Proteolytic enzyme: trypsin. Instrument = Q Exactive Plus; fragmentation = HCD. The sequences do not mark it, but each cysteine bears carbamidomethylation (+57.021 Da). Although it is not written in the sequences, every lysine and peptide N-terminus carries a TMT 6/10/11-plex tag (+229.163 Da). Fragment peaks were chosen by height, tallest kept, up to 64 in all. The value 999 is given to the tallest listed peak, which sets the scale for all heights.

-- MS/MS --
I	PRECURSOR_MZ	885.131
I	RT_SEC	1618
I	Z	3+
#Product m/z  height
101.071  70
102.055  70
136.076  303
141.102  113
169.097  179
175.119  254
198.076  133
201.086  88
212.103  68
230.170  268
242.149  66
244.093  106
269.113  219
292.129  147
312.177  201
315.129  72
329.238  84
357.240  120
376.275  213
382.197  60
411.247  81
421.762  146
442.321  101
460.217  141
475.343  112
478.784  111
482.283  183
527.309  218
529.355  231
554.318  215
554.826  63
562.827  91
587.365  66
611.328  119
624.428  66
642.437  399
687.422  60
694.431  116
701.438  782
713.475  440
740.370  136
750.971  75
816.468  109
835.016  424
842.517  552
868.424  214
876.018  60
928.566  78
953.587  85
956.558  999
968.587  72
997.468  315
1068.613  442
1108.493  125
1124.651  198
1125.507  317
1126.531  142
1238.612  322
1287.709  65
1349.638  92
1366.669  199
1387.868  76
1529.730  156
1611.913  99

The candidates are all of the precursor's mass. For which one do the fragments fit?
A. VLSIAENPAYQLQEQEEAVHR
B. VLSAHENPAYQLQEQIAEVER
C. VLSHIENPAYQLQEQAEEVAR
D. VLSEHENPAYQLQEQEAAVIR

Choice A (VLSIAENPAYQLQEQEEAVHR). Ion matches (b and y): 20 for A, 4 for B, 4 for C and 4 for D.

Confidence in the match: 0.99
Assignments: y1 175.12, y2 312.18, y3 411.25, y4 482.28, y5 611.33, y6 740.37, y7 868.42, y8 997.47, y10 1238.61, y11 1366.67, y12 1529.73, b1 329.24, b2 442.32, b3 529.36, b4 642.44, b5 713.48, b6 842.52, b7 956.56, b9 1124.65, b10 1287.71, y9-NH3 1108.49, y11-NH3 1349.64, b4-H2O 624.43, a7 928.57, int(PA-CO) 141.10, int(PA) 169.10, int(AE) 201.09, int(NP) 212.10, int(QL) 242.15, int(EN) 244.09, int(YQ) 292.13, int(AEN) 315.13, int(PAYQ) 460.22, immonium Q 101.07, immonium E 102.06, immonium Y 136.08, intact tag 230.17